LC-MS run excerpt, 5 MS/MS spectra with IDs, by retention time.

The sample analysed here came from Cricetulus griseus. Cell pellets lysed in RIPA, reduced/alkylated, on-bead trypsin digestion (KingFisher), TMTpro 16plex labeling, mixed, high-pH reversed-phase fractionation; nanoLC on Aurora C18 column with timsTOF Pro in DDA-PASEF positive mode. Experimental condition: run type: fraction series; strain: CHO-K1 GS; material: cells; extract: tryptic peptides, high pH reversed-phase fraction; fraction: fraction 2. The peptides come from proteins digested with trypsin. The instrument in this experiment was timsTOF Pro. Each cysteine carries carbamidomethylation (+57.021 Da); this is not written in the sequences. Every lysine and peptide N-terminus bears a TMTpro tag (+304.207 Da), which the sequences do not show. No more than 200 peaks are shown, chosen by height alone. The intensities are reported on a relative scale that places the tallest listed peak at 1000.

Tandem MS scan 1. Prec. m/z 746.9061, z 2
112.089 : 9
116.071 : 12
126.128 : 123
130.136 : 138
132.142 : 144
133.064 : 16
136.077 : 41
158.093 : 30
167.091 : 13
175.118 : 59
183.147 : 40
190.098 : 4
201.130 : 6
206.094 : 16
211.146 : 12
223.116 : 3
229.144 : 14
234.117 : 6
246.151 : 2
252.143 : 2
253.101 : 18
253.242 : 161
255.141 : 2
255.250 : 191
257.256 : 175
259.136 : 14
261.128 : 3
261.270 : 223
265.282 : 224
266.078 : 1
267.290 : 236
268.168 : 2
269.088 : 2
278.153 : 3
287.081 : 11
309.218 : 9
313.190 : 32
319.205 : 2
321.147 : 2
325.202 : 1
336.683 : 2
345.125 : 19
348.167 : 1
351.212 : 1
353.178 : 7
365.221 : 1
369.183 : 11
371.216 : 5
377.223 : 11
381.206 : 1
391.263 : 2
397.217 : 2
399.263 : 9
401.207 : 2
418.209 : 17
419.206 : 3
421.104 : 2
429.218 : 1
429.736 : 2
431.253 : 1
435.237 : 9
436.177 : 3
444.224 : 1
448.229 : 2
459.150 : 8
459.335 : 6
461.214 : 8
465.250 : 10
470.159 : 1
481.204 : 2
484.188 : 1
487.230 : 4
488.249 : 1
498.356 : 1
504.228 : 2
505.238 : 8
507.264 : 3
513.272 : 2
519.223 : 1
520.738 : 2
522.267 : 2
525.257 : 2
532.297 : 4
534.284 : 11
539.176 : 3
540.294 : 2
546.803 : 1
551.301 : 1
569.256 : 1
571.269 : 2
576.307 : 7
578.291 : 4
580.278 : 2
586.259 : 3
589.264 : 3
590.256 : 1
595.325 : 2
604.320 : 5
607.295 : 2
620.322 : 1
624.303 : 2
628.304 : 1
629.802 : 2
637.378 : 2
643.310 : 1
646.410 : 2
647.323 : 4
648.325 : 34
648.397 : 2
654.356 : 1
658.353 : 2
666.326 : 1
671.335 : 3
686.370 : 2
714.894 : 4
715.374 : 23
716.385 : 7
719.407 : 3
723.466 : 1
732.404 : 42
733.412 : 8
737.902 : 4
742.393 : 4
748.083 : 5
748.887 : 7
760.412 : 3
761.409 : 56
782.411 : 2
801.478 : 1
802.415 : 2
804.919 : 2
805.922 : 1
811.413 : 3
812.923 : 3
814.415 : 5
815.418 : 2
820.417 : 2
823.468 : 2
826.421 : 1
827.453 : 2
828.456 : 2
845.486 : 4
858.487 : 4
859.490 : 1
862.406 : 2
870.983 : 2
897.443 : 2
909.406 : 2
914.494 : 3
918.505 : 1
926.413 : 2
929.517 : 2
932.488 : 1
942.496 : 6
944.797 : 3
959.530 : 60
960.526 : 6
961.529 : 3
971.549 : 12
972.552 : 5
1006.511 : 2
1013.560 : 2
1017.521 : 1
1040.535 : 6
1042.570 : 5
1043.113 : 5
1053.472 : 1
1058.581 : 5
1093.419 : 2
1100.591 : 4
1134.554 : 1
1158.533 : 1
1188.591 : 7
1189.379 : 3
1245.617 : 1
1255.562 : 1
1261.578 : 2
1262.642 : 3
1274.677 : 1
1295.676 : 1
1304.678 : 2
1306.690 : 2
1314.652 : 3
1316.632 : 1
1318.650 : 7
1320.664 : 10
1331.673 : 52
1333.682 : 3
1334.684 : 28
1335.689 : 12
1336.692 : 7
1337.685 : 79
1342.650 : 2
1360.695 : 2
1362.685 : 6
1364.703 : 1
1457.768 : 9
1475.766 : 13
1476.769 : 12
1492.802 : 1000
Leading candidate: GGDNIPLSPYR
Probability: 90%
Modified residues: only the fixed ones
Calculated mass: 1491.8006 Da
Precursor mass error: -2.0 ppm
Bonds covered: 6 of 10
Stretches of unproven order: G1-D3, P6-L7, P9-Y10
Interpreted peaks: 175.118 (y1 +R), 435.237 (y3 +PY), 522.267 (y4 +S), 732.404 (y6 +PL), 845.486 (y7 +I), 959.530 (y8 +N), 534.284 (b3 +GGD), 648.325 (b4 +N), 761.409 (b5 +I), 971.549 (b7 +PL), 1058.581 (b8 +S), 158.093 (y1-NH3), 418.209 (y3-NH3), 505.238 (y4-NH3), 715.374 (y6-NH3), 942.496 (y8-NH3), 391.263 (a2), 733.412 (a5), 737.902 (parent-H2O^2), 1492.802 (parent), 136.077 (immonium Y), 126.128 (reporter ion), 130.136 (reporter ion), 132.142 (reporter ion), 960.526 (y8+i), 961.529 (y8+2i), 972.552 (b7+i)

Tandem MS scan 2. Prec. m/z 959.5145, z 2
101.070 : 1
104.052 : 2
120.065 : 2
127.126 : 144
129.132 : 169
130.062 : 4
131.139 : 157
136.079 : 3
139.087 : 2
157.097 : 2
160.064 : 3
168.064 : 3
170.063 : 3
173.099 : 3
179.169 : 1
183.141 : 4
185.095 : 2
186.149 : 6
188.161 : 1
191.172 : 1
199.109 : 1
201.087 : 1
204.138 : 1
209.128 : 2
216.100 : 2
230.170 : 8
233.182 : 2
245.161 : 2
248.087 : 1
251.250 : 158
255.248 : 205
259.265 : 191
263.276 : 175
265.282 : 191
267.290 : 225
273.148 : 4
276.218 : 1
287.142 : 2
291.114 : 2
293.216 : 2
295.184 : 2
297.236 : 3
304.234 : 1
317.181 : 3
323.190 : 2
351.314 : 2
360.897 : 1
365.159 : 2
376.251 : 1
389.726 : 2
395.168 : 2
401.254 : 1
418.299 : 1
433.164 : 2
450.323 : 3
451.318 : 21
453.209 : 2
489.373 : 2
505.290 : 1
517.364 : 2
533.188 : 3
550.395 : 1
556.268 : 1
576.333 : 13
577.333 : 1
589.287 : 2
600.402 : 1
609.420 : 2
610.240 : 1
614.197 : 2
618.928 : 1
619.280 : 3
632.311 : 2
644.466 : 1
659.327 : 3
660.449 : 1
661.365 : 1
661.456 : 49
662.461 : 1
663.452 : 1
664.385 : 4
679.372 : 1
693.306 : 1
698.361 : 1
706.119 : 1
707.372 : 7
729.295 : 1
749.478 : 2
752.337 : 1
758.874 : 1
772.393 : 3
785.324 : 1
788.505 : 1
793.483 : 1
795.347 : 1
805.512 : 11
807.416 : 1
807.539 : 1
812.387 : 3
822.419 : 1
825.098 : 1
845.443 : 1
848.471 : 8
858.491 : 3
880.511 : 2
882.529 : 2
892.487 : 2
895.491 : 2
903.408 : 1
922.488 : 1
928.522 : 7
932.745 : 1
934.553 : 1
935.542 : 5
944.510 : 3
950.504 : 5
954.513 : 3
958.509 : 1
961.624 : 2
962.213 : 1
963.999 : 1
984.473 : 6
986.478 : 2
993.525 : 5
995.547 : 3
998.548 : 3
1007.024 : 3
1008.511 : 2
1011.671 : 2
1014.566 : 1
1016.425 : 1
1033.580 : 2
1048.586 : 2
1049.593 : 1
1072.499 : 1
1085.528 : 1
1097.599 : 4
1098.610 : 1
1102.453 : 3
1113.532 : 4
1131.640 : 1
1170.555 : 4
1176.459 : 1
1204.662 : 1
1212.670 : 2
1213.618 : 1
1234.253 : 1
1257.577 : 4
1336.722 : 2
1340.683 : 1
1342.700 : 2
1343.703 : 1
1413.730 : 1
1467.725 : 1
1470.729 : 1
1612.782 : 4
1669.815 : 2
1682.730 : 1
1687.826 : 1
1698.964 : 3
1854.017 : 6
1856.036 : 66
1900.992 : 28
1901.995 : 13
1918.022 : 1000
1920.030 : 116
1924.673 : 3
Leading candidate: AEAMNYEGSPIK
Probability: 90%
Modified residues: only the fixed ones
Calculated mass: 1917.0163 Da
Precursor mass error: -1.0 ppm
Bonds covered: 10 of 11
Stretches of unproven order: P10-I11
Interpreted peaks: 451.318 (y1 +K), 661.456 (y3 +PI), 805.512 (y5 +GS), 934.553 (y6 +E), 1097.599 (y7 +Y), 1342.700 (y9 +MN), 1413.730 (y10 +A), 376.251 (b1 +A), 505.290 (b2 +E), 576.333 (b3 +A), 707.372 (b4 +M), 984.473 (b6 +NY), 1113.532 (b7 +E), 1170.555 (b8 +G), 1257.577 (b9 +S), 1467.725 (b11 +PI), 698.361 (y10-H2O^2), 679.372 (a4), 1085.528 (a7), 950.504 (parent-H2O^2), 1918.022 (parent), 104.052 (immonium M), 127.126 (reporter ion), 129.132 (reporter ion), 131.139 (reporter ion), 577.333 (b3+i), 662.461 (y3+i), 1098.610 (y7+i), 1343.703 (y9+i)

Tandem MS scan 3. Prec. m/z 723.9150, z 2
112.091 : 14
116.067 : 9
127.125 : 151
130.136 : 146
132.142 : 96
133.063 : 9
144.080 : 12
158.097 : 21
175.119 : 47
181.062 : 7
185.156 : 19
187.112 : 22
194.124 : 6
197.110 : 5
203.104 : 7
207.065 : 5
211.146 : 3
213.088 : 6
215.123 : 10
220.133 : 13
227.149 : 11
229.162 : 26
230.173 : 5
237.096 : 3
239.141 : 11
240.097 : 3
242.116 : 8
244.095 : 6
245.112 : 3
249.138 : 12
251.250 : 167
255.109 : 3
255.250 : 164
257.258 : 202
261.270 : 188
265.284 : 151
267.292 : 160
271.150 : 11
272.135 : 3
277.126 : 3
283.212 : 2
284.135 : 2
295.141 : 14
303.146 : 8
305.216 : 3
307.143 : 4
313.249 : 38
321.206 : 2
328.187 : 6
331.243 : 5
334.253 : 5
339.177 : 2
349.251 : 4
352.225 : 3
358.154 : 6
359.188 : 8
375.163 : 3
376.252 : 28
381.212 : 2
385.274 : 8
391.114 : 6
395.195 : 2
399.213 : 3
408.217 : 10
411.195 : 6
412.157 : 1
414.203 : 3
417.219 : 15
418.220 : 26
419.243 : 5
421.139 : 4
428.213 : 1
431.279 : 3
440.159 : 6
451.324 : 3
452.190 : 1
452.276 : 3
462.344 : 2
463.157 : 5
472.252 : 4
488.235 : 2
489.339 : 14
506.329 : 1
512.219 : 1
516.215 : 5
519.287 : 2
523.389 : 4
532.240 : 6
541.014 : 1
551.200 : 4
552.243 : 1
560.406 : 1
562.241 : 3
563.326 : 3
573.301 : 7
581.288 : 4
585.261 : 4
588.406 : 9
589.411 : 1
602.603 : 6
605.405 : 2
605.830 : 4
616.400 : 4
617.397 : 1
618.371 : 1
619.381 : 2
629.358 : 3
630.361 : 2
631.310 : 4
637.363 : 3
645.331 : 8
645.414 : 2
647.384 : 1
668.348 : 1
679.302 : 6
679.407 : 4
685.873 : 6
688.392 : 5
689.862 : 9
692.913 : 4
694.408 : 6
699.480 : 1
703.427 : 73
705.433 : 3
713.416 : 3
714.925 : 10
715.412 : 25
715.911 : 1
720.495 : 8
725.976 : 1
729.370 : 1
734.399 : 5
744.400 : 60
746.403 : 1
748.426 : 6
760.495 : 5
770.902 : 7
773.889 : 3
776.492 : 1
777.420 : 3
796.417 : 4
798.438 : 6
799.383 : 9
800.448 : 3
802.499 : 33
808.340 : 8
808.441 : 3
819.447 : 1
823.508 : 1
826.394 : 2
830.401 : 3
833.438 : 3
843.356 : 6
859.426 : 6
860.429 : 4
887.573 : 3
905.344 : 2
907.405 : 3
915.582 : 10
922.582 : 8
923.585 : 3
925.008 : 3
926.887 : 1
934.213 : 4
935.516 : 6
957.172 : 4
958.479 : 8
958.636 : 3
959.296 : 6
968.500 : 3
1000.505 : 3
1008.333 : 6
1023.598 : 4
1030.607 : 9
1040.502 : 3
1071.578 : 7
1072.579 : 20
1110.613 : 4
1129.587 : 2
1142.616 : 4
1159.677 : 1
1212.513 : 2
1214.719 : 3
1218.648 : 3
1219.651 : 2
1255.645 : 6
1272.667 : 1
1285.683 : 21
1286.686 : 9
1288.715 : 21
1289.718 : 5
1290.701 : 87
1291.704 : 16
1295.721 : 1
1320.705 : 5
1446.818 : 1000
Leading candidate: AIVDVIDQNR
Probability: 90%
Modified residues: only the fixed ones
Calculated mass: 1445.8163 Da
Precursor mass error: -0.6 ppm
Bonds covered: 8 of 9
Stretches of unproven order: Q8-N9
Interpreted peaks: 175.119 (y1 +R), 417.219 (y3 +QN), 645.331 (y5 +ID), 744.400 (y6 +V), 859.426 (y7 +D), 1071.578 (y9 +IV), 376.252 (b1 +A), 489.339 (b2 +I), 588.406 (b3 +V), 703.427 (b4 +D), 802.499 (b5 +V), 915.582 (b6 +I), 1030.607 (b7 +D), 271.150 (y2-H2O), 272.135 (y2-NH3), 399.213 (y3-H2O), 560.406 (a3), 1446.818 (parent), 305.216 (intact tag), 127.125 (reporter ion), 130.136 (reporter ion), 132.142 (reporter ion), 589.411 (b3+i), 860.429 (y7+i)

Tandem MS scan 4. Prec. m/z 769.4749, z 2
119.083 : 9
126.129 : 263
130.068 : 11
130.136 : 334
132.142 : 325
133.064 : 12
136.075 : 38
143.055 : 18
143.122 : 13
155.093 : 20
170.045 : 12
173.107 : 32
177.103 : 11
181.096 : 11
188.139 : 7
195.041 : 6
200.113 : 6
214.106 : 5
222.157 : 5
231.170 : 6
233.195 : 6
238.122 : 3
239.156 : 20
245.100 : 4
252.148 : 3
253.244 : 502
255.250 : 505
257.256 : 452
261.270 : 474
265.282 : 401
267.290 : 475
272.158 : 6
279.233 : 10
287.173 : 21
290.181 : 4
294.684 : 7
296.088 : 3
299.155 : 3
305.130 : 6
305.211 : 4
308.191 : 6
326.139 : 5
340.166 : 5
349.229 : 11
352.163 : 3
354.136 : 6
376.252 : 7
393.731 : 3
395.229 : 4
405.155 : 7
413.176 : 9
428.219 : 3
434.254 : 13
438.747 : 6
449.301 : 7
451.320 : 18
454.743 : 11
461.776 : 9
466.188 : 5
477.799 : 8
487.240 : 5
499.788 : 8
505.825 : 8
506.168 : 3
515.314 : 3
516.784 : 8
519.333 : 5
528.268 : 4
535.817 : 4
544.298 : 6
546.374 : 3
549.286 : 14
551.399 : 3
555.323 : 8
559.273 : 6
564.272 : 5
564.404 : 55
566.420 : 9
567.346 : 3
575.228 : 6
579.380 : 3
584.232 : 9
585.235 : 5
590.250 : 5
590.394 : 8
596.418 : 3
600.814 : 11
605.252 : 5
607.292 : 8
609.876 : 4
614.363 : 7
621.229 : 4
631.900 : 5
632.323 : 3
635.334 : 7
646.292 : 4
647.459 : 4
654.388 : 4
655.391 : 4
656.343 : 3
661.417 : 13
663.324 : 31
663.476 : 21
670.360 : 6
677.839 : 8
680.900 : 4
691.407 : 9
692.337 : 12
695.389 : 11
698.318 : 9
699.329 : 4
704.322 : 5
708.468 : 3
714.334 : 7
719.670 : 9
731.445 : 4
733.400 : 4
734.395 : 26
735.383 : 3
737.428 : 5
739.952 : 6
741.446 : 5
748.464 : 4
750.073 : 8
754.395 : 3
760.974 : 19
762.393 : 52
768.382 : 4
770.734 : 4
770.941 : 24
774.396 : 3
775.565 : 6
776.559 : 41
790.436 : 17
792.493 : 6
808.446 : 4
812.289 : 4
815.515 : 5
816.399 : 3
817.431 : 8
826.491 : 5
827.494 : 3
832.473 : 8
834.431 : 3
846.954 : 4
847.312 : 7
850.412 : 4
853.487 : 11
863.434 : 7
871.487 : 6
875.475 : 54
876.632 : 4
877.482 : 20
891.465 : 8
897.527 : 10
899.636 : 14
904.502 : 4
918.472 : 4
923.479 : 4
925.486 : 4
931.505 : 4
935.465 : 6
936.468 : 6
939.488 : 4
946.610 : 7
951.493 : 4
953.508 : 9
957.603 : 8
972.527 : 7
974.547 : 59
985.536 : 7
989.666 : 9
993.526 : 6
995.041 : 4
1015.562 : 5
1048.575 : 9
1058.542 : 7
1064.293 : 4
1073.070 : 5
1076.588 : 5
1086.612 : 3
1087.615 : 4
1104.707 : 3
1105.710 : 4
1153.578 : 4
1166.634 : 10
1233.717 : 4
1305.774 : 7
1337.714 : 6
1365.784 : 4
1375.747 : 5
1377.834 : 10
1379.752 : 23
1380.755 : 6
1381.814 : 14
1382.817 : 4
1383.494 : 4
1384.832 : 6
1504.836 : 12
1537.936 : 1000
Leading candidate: EDNVLVLK
Probability: 90%
Modified residues: only the fixed ones
Calculated mass: 1536.9372 Da
Precursor mass error: -1.3 ppm
Bonds covered: 7 of 7
Stretches of unproven order: none
Interpreted peaks: 451.320 (y1 +K), 564.404 (y2 +L), 663.476 (y3 +V), 776.559 (y4 +L), 989.666 (y6 +NV), 1104.707 (y7 +D), 434.254 (b1 +E), 549.286 (b2 +D), 663.324 (b3 +N), 762.393 (b4 +V), 875.475 (b5 +L), 974.547 (b6 +V), 1087.615 (b7 +L), 646.292 (b3-NH3), 635.334 (a3), 734.395 (a4), 760.974 (parent-NH3^2), 1537.936 (parent), 126.129 (reporter ion), 130.136 (reporter ion), 132.142 (reporter ion), 1105.710 (y7+i)

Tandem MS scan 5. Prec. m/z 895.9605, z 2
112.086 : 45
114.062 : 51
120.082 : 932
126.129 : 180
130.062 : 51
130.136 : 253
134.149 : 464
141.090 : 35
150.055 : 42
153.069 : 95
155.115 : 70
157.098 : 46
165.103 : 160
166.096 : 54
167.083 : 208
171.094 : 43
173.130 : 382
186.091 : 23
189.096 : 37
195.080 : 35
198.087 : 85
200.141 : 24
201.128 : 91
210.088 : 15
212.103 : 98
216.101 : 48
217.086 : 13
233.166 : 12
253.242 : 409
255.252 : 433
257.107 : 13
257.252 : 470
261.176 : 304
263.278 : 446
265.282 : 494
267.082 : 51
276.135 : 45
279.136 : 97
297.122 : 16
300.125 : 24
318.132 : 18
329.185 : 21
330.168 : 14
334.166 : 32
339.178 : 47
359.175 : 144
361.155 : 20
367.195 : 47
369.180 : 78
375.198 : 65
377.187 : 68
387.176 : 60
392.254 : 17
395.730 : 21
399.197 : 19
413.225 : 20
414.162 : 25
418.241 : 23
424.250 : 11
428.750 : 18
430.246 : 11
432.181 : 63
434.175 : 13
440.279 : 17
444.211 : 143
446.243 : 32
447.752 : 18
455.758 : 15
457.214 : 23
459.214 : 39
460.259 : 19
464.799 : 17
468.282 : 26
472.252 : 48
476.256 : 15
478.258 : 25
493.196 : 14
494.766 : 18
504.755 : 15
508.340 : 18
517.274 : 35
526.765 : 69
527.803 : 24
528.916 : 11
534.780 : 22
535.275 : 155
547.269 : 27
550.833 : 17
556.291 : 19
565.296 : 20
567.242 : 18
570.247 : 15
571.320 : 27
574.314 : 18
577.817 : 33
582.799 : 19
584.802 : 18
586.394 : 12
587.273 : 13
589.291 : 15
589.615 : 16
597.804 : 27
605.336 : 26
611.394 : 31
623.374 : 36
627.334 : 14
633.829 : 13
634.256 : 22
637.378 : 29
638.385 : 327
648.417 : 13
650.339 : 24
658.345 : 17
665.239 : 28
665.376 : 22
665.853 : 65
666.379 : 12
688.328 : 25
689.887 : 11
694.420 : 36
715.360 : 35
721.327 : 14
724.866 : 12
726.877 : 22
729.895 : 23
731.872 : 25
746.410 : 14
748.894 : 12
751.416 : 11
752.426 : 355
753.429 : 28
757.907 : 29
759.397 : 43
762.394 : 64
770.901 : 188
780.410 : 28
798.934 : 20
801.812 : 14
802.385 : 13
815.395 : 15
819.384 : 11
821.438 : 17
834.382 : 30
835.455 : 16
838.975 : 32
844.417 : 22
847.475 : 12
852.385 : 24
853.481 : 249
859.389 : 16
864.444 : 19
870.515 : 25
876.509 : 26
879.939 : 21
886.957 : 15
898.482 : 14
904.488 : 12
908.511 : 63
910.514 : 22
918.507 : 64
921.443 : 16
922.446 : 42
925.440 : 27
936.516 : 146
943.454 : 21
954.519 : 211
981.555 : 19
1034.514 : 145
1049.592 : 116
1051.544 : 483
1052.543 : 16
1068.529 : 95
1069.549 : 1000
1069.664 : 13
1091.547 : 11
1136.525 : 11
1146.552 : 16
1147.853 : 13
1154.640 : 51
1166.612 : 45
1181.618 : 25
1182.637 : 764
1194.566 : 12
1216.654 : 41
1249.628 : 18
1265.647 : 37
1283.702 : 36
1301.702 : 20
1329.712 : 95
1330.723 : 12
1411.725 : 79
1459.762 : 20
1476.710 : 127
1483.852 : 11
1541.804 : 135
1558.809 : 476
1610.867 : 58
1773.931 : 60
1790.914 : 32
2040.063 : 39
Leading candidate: YGINTTDIFQTVD
Probability: 99%
Modified residues: only the fixed ones
Calculated mass: 1789.9059 Da
Precursor mass error: +0.3 ppm
Bonds covered: 10 of 12
Stretches of unproven order: G2-I3, V12-D13
Interpreted peaks: 334.166 (y3 +TVD), 468.282 (b1 +Y), 638.385 (b3 +GI), 752.426 (b4 +N), 853.481 (b5 +T), 954.519 (b6 +T), 1069.549 (b7 +D), 1182.637 (b8 +I), 1329.712 (b9 +F), 1558.809 (b11 +QT), 444.211 (y4-H2O), 819.384 (y7-H2O), 1136.525 (y10-NH3), 835.455 (b5-H2O), 936.516 (b6-H2O), 1051.544 (b7-H2O), 1541.804 (b11-NH3), 440.279 (a1), 1154.640 (a8), 1301.702 (a9), 886.957 (parent-H2O^2), 1790.914 (parent), 276.135 (internal-FQ), 318.132 (internal-TTD), 329.185 (internal-INT), 330.168 (internal-TDI), 120.082 (immonium F), 126.129 (reporter ion), 130.136 (reporter ion), 134.149 (reporter ion), 753.429 (b4+i), 1052.543 (b7-H2O+i), 1330.723 (b9+i)